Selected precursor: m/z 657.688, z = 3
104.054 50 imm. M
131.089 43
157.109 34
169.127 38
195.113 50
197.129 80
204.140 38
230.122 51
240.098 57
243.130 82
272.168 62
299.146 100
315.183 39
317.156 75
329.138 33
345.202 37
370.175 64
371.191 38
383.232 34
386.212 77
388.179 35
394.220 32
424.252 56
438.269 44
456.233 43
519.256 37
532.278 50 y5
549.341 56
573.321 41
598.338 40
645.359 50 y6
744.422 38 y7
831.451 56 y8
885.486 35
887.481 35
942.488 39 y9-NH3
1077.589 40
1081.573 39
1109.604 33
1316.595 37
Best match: TGAISALAPVMQSVIEQAGK, about even, 60%
Measured neutral mass: 1970.042 Da

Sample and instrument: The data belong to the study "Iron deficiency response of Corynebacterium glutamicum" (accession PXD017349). Sample: Corynebacterium glutamicum ATCC 13032. Digestion was done with trypsin. MS/MS acquired on TripleTOF 6600.